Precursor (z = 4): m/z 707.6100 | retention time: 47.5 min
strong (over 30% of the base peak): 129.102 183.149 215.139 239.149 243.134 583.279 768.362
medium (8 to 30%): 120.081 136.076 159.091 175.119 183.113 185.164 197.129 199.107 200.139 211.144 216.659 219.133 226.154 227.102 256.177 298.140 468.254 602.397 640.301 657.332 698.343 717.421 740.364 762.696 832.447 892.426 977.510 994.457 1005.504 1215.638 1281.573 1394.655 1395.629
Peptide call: VRPDDGQPEASELPKQEQSHGLPLIS (confidence 0.90)
Modified residues: none
Error: -1.4 ppm
Share of listed intensity explained: 40%
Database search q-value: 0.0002
Annotated peaks: b7 = 768.36 | b2-NH3 = 239.15 | b5 = 583.28 | b2 = 256.18 | b12 = 1281.57 | b13 = 1394.66 | b4 = 468.25 | int PEA = 298.14 | b2-NH3^2+ = 120.08 | b6 = 640.30 | y2 = 219.13 | int PKQEQS = 698.34 | b21^3+ = 762.70 | a7 = 740.36 | b9 = 994.46

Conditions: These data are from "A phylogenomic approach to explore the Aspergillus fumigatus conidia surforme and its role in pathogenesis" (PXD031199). Sample conditions: material: conidial surface peptides (trypsin shaving); medium: potato dextrose agar. Cleaved with trypsin. Acquisition instrument: Q Exactive HF.